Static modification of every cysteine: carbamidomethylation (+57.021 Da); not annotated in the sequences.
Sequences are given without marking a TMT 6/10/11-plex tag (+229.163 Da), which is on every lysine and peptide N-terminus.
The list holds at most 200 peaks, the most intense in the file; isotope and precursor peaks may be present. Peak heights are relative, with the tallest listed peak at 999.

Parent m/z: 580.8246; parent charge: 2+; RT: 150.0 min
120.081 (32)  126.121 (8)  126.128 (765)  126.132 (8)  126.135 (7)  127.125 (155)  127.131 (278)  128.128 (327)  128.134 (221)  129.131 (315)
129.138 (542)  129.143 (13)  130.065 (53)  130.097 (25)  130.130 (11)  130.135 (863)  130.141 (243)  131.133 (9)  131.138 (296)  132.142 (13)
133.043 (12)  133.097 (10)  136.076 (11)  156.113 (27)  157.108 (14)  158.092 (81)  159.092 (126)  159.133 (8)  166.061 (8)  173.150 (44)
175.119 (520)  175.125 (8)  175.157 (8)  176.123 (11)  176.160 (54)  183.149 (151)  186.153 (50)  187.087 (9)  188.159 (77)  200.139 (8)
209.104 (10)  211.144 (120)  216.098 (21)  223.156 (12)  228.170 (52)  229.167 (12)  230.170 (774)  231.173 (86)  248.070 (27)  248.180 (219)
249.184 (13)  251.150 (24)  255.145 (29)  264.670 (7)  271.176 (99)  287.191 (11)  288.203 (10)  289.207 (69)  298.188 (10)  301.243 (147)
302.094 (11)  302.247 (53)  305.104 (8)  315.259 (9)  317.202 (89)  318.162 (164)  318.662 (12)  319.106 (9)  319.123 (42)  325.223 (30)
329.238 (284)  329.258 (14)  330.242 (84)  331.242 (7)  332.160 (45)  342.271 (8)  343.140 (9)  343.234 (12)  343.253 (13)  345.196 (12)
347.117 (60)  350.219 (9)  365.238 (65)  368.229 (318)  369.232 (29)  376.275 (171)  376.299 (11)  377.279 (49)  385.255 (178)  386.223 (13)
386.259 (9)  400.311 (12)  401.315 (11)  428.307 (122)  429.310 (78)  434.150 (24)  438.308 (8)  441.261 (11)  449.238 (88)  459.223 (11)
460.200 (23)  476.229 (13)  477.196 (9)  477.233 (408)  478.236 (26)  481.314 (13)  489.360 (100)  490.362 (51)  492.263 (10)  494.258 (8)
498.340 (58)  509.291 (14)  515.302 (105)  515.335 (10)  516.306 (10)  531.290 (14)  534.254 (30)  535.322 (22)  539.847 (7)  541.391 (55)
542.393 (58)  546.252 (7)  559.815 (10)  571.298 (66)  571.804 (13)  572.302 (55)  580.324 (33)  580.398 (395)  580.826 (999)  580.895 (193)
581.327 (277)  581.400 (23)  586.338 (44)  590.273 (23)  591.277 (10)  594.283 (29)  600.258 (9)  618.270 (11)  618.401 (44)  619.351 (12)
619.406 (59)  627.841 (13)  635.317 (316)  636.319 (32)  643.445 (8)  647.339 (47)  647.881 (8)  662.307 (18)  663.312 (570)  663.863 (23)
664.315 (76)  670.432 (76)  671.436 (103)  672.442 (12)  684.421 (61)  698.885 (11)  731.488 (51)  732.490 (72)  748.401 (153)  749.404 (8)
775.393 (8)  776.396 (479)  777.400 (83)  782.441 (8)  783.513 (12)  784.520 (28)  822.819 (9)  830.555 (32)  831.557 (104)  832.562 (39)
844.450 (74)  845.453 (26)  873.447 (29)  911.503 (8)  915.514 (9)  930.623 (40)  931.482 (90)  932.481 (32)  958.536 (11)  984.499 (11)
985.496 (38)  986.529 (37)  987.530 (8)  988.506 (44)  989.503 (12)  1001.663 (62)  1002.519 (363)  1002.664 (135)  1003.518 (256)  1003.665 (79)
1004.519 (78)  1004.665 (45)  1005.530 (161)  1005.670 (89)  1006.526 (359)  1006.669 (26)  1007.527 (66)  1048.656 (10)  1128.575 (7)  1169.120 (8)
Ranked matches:
1. SCWLPLR, secure, 99%
Chemical formula: C50[13C]4H86N13[15N]O12S
Monoisotopic mass: 1159.6375 Da
Precursor error: -2.4 ppm
Matched intensity: 60%
Backbone bonds with an ion: 6 of 6
Organism: Homo sapiens
Neutral mass: 1159.635 Da
Specificity: one end was not made by the enzyme
Residues the ladder does not order: none
Annotated peaks: 126.121: reporter; 126.128: reporter; 126.132: reporter; 126.135: reporter; 127.125: reporter; 127.131: reporter; 128.128: reporter; 128.134: reporter; 129.131: reporter; 129.138: reporter; 129.143: reporter; 130.130: reporter; 130.135: reporter; 130.141: reporter; 131.133: reporter; 131.138: reporter; 132.142: reporter isotope; 133.043: immonium C(cam); 157.108: y1-H2O; 158.092: y1-NH3; 159.092: immonium W; 175.119: y1; 176.123: y1 isotope; 230.170: tag ion; 231.173: tag ion isotope; 271.176: y2-NH3; 288.203: y2; 289.207: a1; 317.202: b1; 368.229: y3-NH3; 369.232: y3-NH3 isotope; 385.255: y3; 386.259: y3 isotope; 449.238: a2; 459.223: b2-H2O; 460.200: int(CWL); 477.233: b2; 478.236: b2 isotope; 481.314: y4-NH3; 498.340: y4; 580.826: precursor²⁺; 581.327: precursor²⁺ isotope; 635.317: a3; 636.319: a3 isotope; 663.312: b3; 664.315: b3 isotope; 684.421: y5; 748.401: a4; 749.404: a4 isotope; 776.396: b4; 777.400: b4 isotope; 844.450: y6; 845.453: a5; 873.447: b5; 958.536: a6; 986.529: b6; 987.530: b6 isotope

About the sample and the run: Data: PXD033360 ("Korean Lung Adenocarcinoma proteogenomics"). The sample was taken from Homo sapiens. Sample details: material: lung tissue; clinical group: never-smoker lung adenocarcinoma without EGFR or ALK alteration; extract: tryptic peptides, high-pH reversed-phase fraction, global proteome; fraction: 19. The peptides come from proteins digested with trypsin. Fragmentation was carried out by HCD, with Q Exactive as the instrument.